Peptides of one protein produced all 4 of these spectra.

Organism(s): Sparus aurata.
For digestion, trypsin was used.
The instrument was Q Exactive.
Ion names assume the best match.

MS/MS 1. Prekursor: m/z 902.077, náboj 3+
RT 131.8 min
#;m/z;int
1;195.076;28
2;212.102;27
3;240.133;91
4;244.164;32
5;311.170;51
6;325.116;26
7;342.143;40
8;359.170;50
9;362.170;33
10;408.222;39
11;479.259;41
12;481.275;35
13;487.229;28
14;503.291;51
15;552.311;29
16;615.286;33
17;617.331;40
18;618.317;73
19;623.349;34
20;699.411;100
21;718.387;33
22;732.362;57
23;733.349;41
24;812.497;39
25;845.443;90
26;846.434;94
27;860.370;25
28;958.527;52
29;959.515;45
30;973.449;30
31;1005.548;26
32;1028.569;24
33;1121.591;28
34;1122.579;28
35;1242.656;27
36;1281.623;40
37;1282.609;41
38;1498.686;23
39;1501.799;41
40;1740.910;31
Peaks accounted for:
y5: 503.29
y6 +N: 617.33
y7 +D: 732.36
y8 +L: 845.44
y9 +I: 958.53
y10 +Y: 1121.59
y11 +C(cam): 1281.62
b2 +NP: 212.10
b3 +F: 359.17
b4 +Q: 487.23
b5 +Q: 615.29
b7 +NM: 860.37
b8 +L: 973.45
b2-NH3: 195.08
b3-NH3: 342.14
Peptide call: NPFQQNMLSM(ox)SEC(cam)YILDNGGNKK (confidence 98%)

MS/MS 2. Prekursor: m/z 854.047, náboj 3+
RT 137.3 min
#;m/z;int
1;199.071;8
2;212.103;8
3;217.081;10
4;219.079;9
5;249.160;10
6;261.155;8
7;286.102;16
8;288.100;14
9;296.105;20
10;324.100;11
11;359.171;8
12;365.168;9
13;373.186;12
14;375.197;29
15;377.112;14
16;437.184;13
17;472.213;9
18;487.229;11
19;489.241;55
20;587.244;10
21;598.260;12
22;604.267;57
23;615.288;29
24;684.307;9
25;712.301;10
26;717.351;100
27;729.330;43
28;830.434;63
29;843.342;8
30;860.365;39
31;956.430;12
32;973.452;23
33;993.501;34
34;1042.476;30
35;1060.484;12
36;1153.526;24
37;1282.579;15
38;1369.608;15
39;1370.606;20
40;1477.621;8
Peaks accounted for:
y2 +NK: 261.16
y4 +GG: 375.20
y5 +N: 489.24
y6 +D: 604.27
y7 +L: 717.35
y8 +I: 830.43
y9 +Y: 993.50
y10 +C(cam): 1153.53
y11 +E: 1282.58
y12 +S: 1369.61
b2 +NP: 212.10
b3 +F: 359.17
b4 +Q: 487.23
b5 +Q: 615.29
b6 +N: 729.33
b7 +M: 860.37
b8 +L: 973.45
b9 +S: 1060.48
y5-NH3: 472.21
y6-NH3: 587.24
b5-NH3: 598.26
b6-NH3: 712.30
b7-NH3: 843.34
b8-NH3: 956.43
b9-H2O: 1042.48
internal SE-H2O: 199.07
internal SE: 217.08
internal SM: 219.08
internal C(cam)Y-CO: 296.11
internal C(cam)Y: 324.10
internal PFQ: 373.19
internal SEC(cam): 377.11
internal C(cam)YI: 437.18
y12 isotope: 1370.61
Peptide call: NPFQQNMLSMSEC(cam)YILDNGGNK (confidence 99%)

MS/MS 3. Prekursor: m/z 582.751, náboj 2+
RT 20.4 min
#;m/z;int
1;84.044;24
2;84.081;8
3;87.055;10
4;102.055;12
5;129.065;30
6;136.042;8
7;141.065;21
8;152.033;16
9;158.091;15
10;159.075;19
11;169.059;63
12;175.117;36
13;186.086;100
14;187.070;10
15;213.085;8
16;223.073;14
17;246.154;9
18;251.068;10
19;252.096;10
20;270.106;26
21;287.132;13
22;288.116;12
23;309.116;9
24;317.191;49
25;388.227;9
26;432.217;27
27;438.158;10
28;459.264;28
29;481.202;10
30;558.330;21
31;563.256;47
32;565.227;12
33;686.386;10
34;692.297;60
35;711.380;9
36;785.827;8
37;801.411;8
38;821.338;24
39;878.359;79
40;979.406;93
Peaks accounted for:
y1 +R: 175.12
y2 +A: 246.15
y3 +A: 317.19
y4 +D: 432.22
y5 +M: 563.26
y6 +E: 692.30
y7 +E: 821.34
y8 +G: 878.36
y9 +T: 979.41
b2 +GQ: 186.09
b3 +T: 287.13
y9-H2O 2+: 481.20
b2-NH3: 169.06
b3-NH3: 270.11
a2: 158.09
internal TG-H2O: 141.07
internal TG: 159.08
internal GE: 187.07
internal TGE: 288.12
Imm-E-H2O: 84.04
Imm-E: 102.06
Peptide call: GQTGEEMDAAR (confidence 99%)

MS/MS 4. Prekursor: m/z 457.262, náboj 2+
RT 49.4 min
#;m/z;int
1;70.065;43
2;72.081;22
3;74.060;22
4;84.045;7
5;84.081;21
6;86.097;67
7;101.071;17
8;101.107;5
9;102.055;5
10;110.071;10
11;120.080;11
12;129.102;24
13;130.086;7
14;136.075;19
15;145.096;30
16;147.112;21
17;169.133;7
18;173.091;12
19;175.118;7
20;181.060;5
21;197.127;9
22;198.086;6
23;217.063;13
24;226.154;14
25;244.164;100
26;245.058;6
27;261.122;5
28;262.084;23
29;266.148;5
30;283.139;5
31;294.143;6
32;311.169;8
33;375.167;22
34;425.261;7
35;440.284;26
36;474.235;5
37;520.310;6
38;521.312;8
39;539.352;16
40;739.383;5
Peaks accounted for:
y1 +K: 147.11
y2 +P: 244.16
y4 +PV: 440.28
y5 +V: 539.35
b2 +M(ox)N: 262.08
b3 +I: 375.17
b4 +V: 474.24
y1-H2O: 129.10
y1-NH3: 130.09
y2-H2O: 226.15
b2-CH4SO: 198.09
b2-NH3: 245.06
b3-CH4SO: 311.17
precursor-CH4SO 2+: 425.26
internal VP-CO: 169.13
internal VP: 197.13
Imm-P: 70.07
Imm-V: 72.08
Imm-K-NH3: 84.08
Imm-L/I: 86.10
Imm-K: 101.11
Peptide call: M(ox)NIVPVPK (confidence 99%)

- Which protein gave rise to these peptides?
  Scinderin like a (scinla, A0A671V506).

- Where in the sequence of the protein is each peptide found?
  MNIVPVPK (26-33), NPFQQNMLSMSECYILDNGGNK (262-283), NPFQQNMLSMSECYILDNGGNKK (262-284), GQTGEEMDAAR (552-562).

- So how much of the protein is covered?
  Of the 794 residues in the protein, the peptides cover 42, or 5%.